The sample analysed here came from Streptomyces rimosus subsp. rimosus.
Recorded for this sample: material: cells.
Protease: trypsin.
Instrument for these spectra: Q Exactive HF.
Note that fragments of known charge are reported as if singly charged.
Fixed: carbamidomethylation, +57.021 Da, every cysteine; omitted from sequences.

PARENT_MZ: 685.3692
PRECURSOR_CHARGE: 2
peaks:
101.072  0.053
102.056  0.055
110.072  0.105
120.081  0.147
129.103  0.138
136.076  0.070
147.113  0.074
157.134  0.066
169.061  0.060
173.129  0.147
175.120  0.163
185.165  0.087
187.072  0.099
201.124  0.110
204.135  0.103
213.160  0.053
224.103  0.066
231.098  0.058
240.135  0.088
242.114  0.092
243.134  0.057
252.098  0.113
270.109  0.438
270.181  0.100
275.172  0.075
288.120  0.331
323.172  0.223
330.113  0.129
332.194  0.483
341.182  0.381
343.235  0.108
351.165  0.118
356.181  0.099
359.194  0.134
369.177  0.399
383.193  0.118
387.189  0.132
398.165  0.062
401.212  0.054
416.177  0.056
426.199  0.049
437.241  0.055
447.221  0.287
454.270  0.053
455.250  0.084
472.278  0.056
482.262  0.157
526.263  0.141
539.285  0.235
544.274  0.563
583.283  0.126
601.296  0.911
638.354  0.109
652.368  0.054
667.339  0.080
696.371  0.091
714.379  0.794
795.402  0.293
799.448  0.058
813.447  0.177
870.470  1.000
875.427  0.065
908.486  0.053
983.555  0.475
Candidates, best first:
- EGTVLGVLGPN(deam)GAGK	99%
Mods: deamidation on N11
Chemical formula: C59H100N16O21
Calculated mass: 1368.7249 Da
Backbone bonds with an ion: 13 of 14
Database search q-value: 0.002
Order not fixed by the main ion series: E1-G2
Assigned peaks: y10 870.470 | y7 601.296 | y8 714.379 | y6 544.274 | y4 332.194 | y11 983.555 | b3-18 270.109 | b4-18 369.177 | b3 288.120 | y5 447.221 | b6-18 539.285 | y9 813.447 | b5-18 482.262 | int. TV-28 173.129 | y1-18 129.103 | a4 359.194 | b4 387.189 | int. LGPN(deam) 383.193 | int. TV 201.124 | b7-18 638.354 | y2 204.135 | int. VLG 270.181 | b2 187.072 | int. VL-28 185.165 | y3 275.172 | y1 147.113 | int. PN(deam)GAG 398.165 | b2-18 169.061 | a1 102.056 | int. VL 213.160